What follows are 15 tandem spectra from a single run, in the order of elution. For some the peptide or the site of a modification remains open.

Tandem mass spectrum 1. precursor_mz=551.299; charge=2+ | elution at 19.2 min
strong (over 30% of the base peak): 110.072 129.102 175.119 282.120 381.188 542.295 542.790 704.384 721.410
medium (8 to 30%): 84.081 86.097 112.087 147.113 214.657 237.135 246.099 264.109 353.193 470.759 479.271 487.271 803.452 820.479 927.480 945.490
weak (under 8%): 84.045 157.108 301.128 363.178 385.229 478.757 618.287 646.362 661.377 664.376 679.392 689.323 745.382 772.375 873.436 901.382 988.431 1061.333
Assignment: GSHVFTAARR
Confidence: strong, 90%
Explained intensity: 73%
Neutral mass: 1100.583 Da
Order not fixed by the main ion series: G1-S2, F5-R9
Peak assignments: y1 at 175.119; y6 at 721.410; y7 at 820.479; y8^2 at 479.271; b3 at 282.120; b4 at 381.188; b9 at 927.480; y1-H2O at 157.108; y3-NH3 at 385.229; y6-NH3 at 704.384; y7-NH3 at 803.452; y8-NH3^2 at 470.759; b3-H2O at 264.109; b4-H2O at 363.178; a4 at 353.193; p-H2O^2 at 542.295; p-NH3^2 at 542.790; int. HV at 237.135; immonium H at 110.072; immonium R-NH3 at 112.087

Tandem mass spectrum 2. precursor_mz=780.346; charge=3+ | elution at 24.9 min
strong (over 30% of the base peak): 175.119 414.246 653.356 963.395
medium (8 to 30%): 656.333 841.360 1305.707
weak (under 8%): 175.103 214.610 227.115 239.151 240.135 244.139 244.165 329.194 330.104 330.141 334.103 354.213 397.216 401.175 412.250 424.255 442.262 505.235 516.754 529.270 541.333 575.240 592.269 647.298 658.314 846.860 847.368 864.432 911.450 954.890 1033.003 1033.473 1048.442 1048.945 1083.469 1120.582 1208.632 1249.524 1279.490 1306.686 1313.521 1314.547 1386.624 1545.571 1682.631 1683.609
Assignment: SRHHEMPREYNEDEDPAAR
Confidence: strong, 90%
Explained intensity: 62%
Neutral mass: 2338.016 Da
Order not fixed by the main ion series: S1-R2, H3-E5, M6-D13, P16-A18
Peak assignments: y1 at 175.119; y4 at 414.246; y5 at 529.270; y6 at 658.314; y14^2 at 846.860; y17^2 at 1048.442; b2 at 244.139; b5 at 647.298; b13^2 at 841.360; b15^2 at 963.395; y4-NH3 at 397.216; b2-NH3 at 227.115; b15-NH3^2 at 954.890; int. PAA at 240.135; y14^2 M+1 at 847.368; y17^2 M+1 at 1048.945

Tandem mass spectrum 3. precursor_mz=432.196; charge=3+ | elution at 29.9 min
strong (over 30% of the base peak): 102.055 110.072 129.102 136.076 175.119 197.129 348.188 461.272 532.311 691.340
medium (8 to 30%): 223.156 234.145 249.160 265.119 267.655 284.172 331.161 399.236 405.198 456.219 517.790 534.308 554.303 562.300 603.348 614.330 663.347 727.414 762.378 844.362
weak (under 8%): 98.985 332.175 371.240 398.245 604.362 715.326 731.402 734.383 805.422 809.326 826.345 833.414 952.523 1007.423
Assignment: unknown
Neutral mass: 1293.566 Da

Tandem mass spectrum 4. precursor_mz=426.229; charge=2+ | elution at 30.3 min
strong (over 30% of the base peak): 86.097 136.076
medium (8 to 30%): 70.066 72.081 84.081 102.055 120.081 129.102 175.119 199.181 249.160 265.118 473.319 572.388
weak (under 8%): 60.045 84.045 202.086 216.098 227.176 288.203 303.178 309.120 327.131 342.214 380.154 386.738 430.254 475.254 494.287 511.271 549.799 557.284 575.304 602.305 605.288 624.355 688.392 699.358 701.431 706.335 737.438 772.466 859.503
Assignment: no reliable match
Neutral mass: 850.443 Da

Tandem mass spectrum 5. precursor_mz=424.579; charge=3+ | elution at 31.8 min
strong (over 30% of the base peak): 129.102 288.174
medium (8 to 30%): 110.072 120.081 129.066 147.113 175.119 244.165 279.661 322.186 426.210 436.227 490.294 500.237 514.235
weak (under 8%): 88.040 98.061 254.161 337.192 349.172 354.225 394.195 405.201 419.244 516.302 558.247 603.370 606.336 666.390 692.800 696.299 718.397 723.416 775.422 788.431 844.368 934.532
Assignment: HLANIGLSYRK
Confidence: strong, 85%
Other candidates: something unlisted - very weak, 15%
Explained intensity: 25%
Neutral mass: 1270.715 Da
Order not fixed by the main ion series: H1-A3, L7-R10
Peak assignments: y1 at 147.113; y5 at 666.390; y6 at 723.416; b3 at 322.186; b4 at 436.227; b6 at 606.336; y1-H2O at 129.102; b8-H2O at 788.431; immonium H at 110.072

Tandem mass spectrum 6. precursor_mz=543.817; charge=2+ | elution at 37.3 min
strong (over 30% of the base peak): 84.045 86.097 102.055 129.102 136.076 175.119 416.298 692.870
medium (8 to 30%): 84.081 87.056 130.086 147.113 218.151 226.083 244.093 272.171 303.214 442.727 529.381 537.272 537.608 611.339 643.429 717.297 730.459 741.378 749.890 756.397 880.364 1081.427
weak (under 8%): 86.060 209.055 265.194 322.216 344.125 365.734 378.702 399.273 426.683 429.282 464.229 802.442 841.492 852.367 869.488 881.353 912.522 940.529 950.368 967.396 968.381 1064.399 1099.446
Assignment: none found
Neutral mass: 1085.619 Da
A peptide near this m/z would explain some peaks: ENYDRGYSNLLKR/3 at m/z 543.28, with y1 at 175.119; b2 at 244.093; y2 at 303.214; y3 at 416.298; y4 at 529.381; y5 at 643.429; y6 at 730.459; b9 at 1099.446

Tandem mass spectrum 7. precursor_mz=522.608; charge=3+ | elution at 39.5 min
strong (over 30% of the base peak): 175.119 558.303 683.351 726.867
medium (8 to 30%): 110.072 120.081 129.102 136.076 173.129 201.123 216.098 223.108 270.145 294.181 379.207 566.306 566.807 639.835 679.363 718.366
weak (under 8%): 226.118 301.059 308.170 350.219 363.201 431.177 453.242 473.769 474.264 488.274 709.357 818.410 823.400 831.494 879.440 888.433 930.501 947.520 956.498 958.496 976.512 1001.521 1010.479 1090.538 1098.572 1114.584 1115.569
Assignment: LSSYPIRGTPMSTR
Confidence: very strong, 99%
Explained intensity: 62%
Neutral mass: 1564.802 Da
Order not fixed by the main ion series: P5-M11, S12-T13
Peak assignments: y1 at 175.119; y3 at 363.201; y10^2 at 558.303; y11^2 at 639.835; y12^2 at 683.351; y13^2 at 726.867; b2 at 201.123; y8-NH3 at 888.433; y9-NH3 at 1001.521; y10-NH3 at 1098.572; b3-H2O at 270.145; b9-NH3 at 958.496; a2 at 173.129; immonium Y at 136.076

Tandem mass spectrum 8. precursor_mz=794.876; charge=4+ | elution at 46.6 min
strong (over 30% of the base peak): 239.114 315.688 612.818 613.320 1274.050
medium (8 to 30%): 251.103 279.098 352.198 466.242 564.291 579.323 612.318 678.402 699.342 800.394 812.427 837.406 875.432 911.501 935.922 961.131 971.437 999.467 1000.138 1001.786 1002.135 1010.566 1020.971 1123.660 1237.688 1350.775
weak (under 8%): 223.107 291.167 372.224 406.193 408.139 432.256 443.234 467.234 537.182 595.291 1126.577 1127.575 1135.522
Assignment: YDEELEGERPHSFRLEQGGMADGLRER
Confidence: weak, 60%
Other candidates: something unlisted - weak, 40%
Neutral mass: 3175.475 Da
Peak assignments: y5^2 at 315.688; y11^2 at 595.291; b2 at 279.098; b3 at 408.139; b4 at 537.182; y3-NH3 at 443.234; a2 at 251.103

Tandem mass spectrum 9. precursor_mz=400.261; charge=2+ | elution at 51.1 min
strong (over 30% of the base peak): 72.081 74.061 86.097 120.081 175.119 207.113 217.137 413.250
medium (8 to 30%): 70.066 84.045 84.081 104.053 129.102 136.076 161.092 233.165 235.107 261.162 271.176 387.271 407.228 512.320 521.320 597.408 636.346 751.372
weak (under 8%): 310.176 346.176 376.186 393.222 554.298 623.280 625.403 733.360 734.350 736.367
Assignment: unidentified
Neutral mass: 798.507 Da

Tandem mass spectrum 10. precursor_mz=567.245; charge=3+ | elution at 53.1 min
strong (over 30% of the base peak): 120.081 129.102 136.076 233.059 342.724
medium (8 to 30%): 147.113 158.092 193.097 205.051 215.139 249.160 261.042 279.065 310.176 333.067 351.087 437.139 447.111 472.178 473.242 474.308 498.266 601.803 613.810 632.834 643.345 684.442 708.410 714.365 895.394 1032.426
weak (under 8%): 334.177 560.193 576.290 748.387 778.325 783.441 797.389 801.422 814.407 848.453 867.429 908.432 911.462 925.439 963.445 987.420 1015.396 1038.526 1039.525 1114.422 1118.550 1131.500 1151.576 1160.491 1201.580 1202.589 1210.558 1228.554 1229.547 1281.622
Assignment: unassigned
Neutral mass: 1698.713 Da

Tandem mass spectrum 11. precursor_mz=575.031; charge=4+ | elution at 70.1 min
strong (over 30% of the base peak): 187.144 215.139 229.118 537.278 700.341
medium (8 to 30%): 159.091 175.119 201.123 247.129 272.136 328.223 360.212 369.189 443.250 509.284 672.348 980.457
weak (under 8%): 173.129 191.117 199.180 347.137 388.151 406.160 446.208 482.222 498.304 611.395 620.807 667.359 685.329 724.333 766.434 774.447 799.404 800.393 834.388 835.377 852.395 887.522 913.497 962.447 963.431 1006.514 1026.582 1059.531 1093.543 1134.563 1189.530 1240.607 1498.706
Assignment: RDPPAYVEEFLQQYNHYK
Confidence: very strong, 99%
Explained intensity: 34%
Neutral mass: 2296.095 Da
Order not fixed by the main ion series: R1-D2, P4-A5, Y14-K18
Peak assignments: y5 at 724.333; y6 at 852.395; y7 at 980.457; y8 at 1093.543; y9 at 1240.607; y9^2 at 620.807; y10^2 at 685.329; y11 at 1498.706; b2 at 272.136; b3 at 369.189; b5 at 537.278; b6 at 700.341; b7 at 799.404; y6-NH3 at 835.377; y7-NH3 at 963.431; y7-NH3^2 at 482.222; a5 at 509.284; a6 at 672.348; int. EEF-H2O at 388.151; int. EEF at 406.160
Probably mixed in: VTMLRPKEDENSWFNLFVIHQNR/5 at m/z 575.50, with y1 at 175.119; b2 at 201.123; y5 at 667.359; y6 at 766.434; y7 at 913.497; y8 at 1026.582

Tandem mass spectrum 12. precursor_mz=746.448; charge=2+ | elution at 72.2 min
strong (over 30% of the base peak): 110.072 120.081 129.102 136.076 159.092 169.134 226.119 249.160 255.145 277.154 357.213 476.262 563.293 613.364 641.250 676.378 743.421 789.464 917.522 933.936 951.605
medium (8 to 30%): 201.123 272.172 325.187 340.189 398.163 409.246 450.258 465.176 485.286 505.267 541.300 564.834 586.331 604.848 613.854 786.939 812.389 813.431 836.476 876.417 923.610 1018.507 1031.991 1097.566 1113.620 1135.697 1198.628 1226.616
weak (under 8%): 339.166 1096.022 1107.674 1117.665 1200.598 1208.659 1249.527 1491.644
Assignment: IRPTGLLTVPSPQI
Confidence: very weak, 35%
Other candidates: something unlisted - moderate, 65%
Neutral mass: 1490.881 Da
Peak assignments: y3 at 357.213; y5 at 541.300; b9 at 951.605; b11 at 1135.697; y3-NH3 at 340.189; y8-H2O at 836.476; b11-H2O at 1117.665; a9 at 923.610

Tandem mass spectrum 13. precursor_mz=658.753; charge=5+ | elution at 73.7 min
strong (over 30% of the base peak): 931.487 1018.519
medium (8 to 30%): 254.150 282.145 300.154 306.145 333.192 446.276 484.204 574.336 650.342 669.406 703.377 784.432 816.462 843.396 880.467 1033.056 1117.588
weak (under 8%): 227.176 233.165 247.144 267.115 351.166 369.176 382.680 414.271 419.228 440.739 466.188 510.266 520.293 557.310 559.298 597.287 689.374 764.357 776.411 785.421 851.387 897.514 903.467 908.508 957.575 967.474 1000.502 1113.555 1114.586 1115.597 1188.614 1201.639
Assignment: GTFGGNIIQHSIPAVELRQPFFPTHMGPIK
Confidence: weak, 60%
Other candidates: something unlisted - weak, 40%
Neutral mass: 3288.729 Da
Peak assignments: y4 at 414.271; y8 at 880.467; y8^2 at 440.739; y18^2 at 1033.056; y21^2 at 1201.639; b3 at 306.145
Probably mixed in: EAVSDLEQLWK/2 at m/z 659.34, with b3 at 300.154; y2 at 333.192; y3 at 446.276; y4 at 574.336; y5 at 703.377; y6 at 816.462; y7 at 931.487; y8 at 1018.519; y9 at 1117.588

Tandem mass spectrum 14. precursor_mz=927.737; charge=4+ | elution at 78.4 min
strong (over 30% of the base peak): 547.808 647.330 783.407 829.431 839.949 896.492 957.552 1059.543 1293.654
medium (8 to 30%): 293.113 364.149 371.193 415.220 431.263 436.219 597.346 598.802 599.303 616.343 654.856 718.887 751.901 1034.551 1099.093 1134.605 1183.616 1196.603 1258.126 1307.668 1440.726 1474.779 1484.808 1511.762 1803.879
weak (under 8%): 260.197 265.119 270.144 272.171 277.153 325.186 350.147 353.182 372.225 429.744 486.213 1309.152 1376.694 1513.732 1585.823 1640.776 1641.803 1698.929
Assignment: QSRPYLLVHVDQELLIYEAFPHDSQLGQGNLK
Confidence: very strong, 99%
Explained intensity: 78%
Neutral mass: 3706.919 Da
Order not fixed by the main ion series: Q1-L7, Y17-E18, D23-L26, G27-Q28, G29-N30, L31-K32
Peak assignments: y2 at 260.197; y4 at 431.263; y6 at 616.343; y10 at 1059.543; y11 at 1196.603; y11^2 at 598.802; y12 at 1293.654; y12^2 at 647.330; y13 at 1440.726; y14 at 1511.762; y16 at 1803.879; y22^2 at 1258.126; y23^2 at 1307.668; b7^2 at 429.744; b8 at 957.552; b9^2 at 547.808; b10^2 at 597.346; b11^2 at 654.856; b12^2 at 718.887; b13^2 at 783.407; b14^2 at 839.949; b15^2 at 896.492; b18^2 at 1099.093; b19^2 at 1134.605; int. YE-CO at 265.119; int. YL at 277.153; int. YE at 293.113; int. PHD at 350.147; int. QEL-H2O at 353.182; int. YEA at 364.149; int. QEL at 371.193; y11^2 M+1 at 599.303

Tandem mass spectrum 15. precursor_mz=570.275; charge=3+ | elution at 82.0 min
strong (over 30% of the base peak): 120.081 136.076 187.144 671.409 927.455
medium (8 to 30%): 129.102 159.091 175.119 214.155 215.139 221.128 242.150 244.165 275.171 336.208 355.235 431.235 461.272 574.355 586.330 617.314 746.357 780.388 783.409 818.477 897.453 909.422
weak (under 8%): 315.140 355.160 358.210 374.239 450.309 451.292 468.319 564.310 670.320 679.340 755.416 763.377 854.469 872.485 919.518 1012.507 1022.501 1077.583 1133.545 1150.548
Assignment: DGTVWQLYEWQQR
Confidence: very strong, 99%
Explained intensity: 23%
Neutral mass: 1707.803 Da
Order not fixed by the main ion series: D1-W5
Peak assignments: y1 at 175.119; y3 at 431.235; y4 at 617.314; y5 at 746.357; y6 at 909.422; y7 at 1022.501; y8 at 1150.548; y8-NH3 at 1133.545; b4-H2O at 355.160; immonium Y at 136.076; immonium W at 159.091
Probably mixed in: QILLYSATFPLSVQK/3 at m/z 569.99, with b2 at 242.150; y2 at 275.171; b3 at 355.235; y3 at 374.239; y4 at 461.272; b4 at 468.319; y5 at 574.355; y6 at 671.409; y7 at 818.477; y8 at 919.518

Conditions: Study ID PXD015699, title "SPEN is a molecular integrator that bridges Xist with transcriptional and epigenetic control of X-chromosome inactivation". The origin of the sample is Mus musculus. Experimental condition: material: nuclear extract; extract: GFP-trap immunoprecipitate. Proteins were digested with trypsin. Data were collected with HCD fragmentation on Q Exactive HF-X.